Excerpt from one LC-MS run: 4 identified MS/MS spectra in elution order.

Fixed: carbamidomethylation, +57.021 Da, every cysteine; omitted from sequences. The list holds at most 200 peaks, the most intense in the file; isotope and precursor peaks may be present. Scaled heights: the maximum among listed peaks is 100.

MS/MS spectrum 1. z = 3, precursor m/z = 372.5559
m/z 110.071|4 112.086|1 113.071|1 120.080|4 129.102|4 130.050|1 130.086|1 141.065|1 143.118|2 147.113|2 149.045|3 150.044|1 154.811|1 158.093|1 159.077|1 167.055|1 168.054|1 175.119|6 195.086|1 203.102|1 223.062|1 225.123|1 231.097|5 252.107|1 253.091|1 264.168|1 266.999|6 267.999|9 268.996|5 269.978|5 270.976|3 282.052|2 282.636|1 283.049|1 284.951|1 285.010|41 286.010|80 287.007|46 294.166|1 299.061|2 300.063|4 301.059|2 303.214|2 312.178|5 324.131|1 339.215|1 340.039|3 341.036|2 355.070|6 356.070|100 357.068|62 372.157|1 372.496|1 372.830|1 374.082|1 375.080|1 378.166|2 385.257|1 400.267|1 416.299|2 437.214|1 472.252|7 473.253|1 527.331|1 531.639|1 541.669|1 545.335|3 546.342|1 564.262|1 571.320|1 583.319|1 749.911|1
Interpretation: RVTDVELKR
Confidence: fairly confident
Peak labels:
ion	m/z
b(4)	472.252
y(1)	175.119
b(2)-NH3^2	120.080
y(4)	545.335
y(3)	416.299
y(2)	303.214
b(5)	571.320
b(4) isotope	473.253
R-NH3 immonium	112.086
y(1)-NH3	158.093
b(3)-H2O	339.215
y(4)-H2O^2	264.168
y(4) isotope	546.342
y(4)-H2O	527.331

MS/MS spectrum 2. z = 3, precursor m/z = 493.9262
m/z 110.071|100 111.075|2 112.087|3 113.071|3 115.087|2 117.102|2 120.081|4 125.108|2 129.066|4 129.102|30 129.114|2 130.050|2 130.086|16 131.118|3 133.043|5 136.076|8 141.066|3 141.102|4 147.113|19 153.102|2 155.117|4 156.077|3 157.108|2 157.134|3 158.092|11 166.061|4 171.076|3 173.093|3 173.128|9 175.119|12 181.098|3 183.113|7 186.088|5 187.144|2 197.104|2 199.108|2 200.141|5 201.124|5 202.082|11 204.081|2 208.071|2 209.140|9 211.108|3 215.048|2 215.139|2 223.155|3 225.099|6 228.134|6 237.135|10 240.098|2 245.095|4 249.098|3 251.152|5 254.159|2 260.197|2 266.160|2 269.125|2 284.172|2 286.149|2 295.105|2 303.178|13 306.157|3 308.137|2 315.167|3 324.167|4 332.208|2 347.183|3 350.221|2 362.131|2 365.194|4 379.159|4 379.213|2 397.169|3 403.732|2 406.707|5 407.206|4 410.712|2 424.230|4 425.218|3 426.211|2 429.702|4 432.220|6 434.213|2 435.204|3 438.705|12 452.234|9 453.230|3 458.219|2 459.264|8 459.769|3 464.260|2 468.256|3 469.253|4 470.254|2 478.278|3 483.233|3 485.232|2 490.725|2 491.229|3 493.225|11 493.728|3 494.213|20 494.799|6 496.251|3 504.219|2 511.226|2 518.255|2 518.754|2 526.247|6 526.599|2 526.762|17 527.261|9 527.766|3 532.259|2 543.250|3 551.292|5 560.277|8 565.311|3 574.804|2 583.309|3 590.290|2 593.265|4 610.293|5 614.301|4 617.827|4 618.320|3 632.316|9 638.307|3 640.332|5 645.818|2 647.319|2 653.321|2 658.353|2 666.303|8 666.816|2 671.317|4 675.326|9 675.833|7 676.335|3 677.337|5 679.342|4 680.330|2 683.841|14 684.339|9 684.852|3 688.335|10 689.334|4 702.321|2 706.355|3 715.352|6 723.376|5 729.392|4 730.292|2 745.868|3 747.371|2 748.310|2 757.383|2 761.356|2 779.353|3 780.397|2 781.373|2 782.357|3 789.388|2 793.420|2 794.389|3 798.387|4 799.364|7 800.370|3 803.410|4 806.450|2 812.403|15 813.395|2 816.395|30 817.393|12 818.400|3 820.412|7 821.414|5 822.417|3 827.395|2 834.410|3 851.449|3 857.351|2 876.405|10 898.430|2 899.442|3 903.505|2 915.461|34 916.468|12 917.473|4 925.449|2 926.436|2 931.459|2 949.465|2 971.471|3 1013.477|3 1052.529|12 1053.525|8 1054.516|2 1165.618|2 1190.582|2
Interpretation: LSNLHVQQQEQR
Confidence: confident
Peak labels:
ion	m/z
H immonium	110.071
y(7)	915.461
y(6)	816.395
y(8)^2	526.762
y(11)^2	683.841
y(2)	303.178
y(8)	1052.529
y(1)	175.119
y(6) isotope	817.393
y(7) isotope	916.468
y(1)-NH3	158.092
SN internal	202.082
HV internal	237.135
y(5)	688.335
y(8)^2 isotope	527.261
HV-CO internal	209.140
b(8)-NH3^2	452.234
a(2)	173.128
y(11)^2 isotope	684.339
y(11)-NH3^2	675.326
y(4)	560.277
y(8) isotope	1053.525
y(6)-NH3	799.364
b(2)-H2O	183.113
y(11)-NH3^2 isotope	675.833
y(3)	432.220
NL internal	228.134
LH internal	251.152
b(2)	201.124
y(10)^2	640.332
NL-CO internal	200.141
NLH internal	365.194
y(5) isotope	689.334
y(7) 2nd isotope	917.473
y(5)-NH3	671.317
y(6)-H2O	798.387
y(6)-NH3 isotope	800.370
y(4)-NH3	543.250
LHVQ internal	478.278
R-NH3 immonium	112.087
y(9)^2	583.309
y(6) 2nd isotope	818.400
b(5)	565.311
y(11)-NH3^2 2nd isotope	676.335
b(3)	315.167
LH-CO internal	223.155
y(8)^2 2nd isotope	527.766
LHV internal	350.221
y(7)-NH3	898.430
R immonium	129.114
b(11)^2	653.321
y(2)-NH3	286.149
y(8)-NH3^2	518.255
y(1)-H2O	157.108
NLHV internal	464.260
y(8)-NH3^2 isotope	518.754
H immonium isotope	111.075
y(9)	1165.618
y(9)-NH3^2	574.804

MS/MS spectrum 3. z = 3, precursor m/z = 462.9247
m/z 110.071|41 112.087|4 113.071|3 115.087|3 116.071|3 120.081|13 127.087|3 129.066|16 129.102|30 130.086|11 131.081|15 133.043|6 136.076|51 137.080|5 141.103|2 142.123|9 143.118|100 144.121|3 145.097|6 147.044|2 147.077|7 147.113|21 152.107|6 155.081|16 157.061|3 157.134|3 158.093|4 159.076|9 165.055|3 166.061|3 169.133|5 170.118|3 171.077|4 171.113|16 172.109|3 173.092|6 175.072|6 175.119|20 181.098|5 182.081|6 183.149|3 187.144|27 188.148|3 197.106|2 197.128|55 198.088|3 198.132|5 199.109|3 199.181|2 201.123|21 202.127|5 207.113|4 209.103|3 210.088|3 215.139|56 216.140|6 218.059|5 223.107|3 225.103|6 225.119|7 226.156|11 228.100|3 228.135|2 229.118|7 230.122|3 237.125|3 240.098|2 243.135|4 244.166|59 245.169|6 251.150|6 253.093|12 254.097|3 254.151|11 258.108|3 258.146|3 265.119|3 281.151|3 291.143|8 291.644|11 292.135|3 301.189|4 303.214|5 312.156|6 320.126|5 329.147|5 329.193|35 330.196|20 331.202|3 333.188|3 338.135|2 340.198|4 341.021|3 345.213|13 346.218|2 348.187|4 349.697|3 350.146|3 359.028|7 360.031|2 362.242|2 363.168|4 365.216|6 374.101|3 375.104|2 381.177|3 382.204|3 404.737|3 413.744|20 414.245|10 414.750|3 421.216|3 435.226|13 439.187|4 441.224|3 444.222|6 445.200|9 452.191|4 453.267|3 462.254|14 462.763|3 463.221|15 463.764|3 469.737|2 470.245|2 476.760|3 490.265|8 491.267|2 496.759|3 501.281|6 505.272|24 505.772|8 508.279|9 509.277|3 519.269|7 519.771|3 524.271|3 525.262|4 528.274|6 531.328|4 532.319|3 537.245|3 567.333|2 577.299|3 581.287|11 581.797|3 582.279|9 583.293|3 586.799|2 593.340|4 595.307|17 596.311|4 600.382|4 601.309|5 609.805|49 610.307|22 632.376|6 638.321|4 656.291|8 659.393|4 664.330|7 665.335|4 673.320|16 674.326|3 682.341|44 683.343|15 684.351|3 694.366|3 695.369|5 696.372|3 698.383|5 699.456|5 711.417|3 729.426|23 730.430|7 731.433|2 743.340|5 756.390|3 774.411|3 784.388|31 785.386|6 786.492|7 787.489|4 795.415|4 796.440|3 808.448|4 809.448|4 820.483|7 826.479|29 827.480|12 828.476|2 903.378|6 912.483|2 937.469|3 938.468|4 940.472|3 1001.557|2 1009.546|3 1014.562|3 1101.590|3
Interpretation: LTASSTPPTLDRK
Confidence: confident
Peak labels:
ion	m/z
b(2)	215.139
b(2)-H2O	197.128
y(1)-H2O	129.102
y(7)	826.479
a(2)	187.144
y(6)	729.426
y(1)	147.113
y(7)^2	413.744
y(7) isotope	827.480
y(1)-NH3	130.086
y(7)^2 isotope	414.245
y(6) isotope	730.430
y(6)^2	365.216
y(5)	632.376
b(2) isotope	216.140
y(2)	303.214
b(2)-H2O isotope	198.132
y(4)	531.328
R-NH3 immonium	112.087
y(9)	1014.562
a(2) isotope	188.148
PPTLD internal	524.271
y(6)-H2O	711.417
y(10)	1101.590
y(7)^2 2nd isotope	414.750
y(7)-H2O^2	404.737
y(6) 2nd isotope	731.433
Likely interfering peptide: EISSYTPK (2+, m/z 462.74): b(2) 243.135, y(2) 244.166, y(3) 345.213, y(4) 508.279, y(5) 595.307, y(6) 682.341

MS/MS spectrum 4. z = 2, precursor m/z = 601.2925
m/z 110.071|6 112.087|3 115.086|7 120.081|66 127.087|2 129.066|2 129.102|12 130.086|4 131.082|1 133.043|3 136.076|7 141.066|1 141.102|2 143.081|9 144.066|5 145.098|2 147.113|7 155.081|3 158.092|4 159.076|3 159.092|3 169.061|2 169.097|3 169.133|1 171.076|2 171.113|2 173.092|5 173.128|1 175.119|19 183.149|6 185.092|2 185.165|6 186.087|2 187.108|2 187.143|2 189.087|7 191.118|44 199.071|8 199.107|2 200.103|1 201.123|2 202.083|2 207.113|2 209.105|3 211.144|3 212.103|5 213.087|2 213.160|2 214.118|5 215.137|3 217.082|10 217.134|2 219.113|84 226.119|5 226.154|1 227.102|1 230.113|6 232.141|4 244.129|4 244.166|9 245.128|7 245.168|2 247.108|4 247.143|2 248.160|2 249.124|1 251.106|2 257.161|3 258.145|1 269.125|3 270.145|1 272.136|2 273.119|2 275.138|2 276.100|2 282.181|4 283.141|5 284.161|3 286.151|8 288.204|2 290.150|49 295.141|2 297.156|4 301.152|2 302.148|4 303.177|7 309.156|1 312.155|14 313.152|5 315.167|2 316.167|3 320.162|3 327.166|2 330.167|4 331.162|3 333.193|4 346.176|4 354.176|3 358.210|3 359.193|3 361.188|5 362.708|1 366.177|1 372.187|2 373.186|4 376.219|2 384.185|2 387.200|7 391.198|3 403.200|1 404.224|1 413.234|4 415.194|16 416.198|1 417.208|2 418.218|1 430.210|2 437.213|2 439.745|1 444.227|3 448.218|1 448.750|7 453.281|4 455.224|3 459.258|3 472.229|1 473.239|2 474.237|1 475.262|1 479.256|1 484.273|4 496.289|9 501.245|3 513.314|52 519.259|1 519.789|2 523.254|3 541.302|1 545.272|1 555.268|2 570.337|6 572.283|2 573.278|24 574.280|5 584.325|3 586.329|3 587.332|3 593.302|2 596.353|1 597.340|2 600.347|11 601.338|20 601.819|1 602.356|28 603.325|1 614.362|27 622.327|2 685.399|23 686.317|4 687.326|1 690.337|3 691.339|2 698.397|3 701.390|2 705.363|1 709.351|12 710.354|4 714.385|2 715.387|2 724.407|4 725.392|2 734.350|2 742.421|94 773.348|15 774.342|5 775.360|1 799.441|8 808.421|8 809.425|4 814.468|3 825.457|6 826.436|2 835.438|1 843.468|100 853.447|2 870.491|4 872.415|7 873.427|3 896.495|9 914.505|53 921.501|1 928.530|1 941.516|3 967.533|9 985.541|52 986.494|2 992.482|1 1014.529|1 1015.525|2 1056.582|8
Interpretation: DTLVSYM[Oxidation]QTK
Confidence: fairly confident
Peak labels:
ion	m/z
y(6)	773.348
b(3)-H2O	312.155
y(6)-CH4SO	709.351
y(1)-H2O	129.102
b(2)	217.082
y(7)-CH4SO	808.421
b(2)-H2O	199.071
a(2)	189.087
y(7)	872.415
y(1)	147.113
Y immonium	136.076
b(3)	330.167
y(6)-CH4SO isotope	710.354
y(7)-CH4SO isotope	809.425
y(5)	686.317
y(1)-NH3	130.086
y(3)-H2O	358.210
y(4)	523.254
y(4)-CH4SO	459.258
y(3)-NH3	359.193
y(2)	248.160
y(3)	376.219
y(8)-CH4SO	921.501
y(5) isotope	687.326

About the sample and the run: Species sampled: Homo sapiens. Sample conditions: strain: U2OS; material: cells; genotype: TMEM55B wild type-GFP expression (adenovirus); extract: GFP pull-down, gel band, chymotrypsin digest. The instrument was Orbitrap Fusion Lumos, and the fragmentation method was HCD.